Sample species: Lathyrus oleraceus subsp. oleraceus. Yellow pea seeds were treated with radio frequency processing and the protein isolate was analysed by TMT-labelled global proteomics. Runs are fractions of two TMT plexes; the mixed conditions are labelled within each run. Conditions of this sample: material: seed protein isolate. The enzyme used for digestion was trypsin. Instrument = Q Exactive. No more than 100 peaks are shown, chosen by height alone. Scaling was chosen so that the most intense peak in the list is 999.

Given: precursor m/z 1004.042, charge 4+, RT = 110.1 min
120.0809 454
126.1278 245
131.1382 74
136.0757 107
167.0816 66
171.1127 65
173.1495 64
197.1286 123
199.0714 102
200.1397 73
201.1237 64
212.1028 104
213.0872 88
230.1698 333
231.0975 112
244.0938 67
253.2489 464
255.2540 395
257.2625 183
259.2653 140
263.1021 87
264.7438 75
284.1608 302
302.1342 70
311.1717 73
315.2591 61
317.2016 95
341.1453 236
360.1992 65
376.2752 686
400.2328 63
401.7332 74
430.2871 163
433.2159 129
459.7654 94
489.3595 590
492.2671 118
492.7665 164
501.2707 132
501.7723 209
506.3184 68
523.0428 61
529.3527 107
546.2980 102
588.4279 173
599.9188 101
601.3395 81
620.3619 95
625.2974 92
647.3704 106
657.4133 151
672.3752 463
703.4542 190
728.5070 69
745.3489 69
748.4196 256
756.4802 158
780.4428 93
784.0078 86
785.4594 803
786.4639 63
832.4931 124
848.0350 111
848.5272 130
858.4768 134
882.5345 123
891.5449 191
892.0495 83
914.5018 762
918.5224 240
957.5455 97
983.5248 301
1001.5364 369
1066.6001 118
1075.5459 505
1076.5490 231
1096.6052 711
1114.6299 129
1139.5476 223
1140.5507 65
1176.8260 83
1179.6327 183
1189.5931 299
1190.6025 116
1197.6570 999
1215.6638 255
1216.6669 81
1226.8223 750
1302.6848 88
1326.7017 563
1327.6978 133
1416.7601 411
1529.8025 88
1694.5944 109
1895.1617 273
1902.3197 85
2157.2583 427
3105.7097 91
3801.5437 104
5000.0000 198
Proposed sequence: [TMT6plex]-SIVQVLK[TMT6plex]PELESLFDSTPNEFDSFEDVLK[TMT6plex]
Conf.: near certain
Other contenders: -
Modifications: a TMT 6/10/11-plex tag on the N-terminus, a TMT 6/10/11-plex tag on K7 and a TMT 6/10/11-plex tag on K29
Molecular formula: C175[13C]12H293N36[15N]3O57
Monoisotopic mass: 4012.1541 Da
Protein match: Lipoxygenase (KIW84_064054, A0A9D4WAL4)
Location: 273-301
Protein's organism: Pisum sativum
Order taken from the database: L6-K7, P8-S12, F14-D15, S16-D22, S23-F24
Ions assigned:
ion	m/z
y1	376.2752
y2	489.3595
y3	588.4279
y4	703.4542
y5	832.4931
y7	1066.6001
b1	317.2016
b2	430.2871
b3	529.3527
b4	657.4133
b5	756.4802
b7	1226.8223
b12^2+	891.5449
b13	1895.1617
b15	2157.2583
b12-18^2+	882.5345
int PNE	341.1453
imm(F)	120.0809
intact tag	230.1698
reporter	126.1278
reporter	131.1382
b12^2+ 13C	892.0495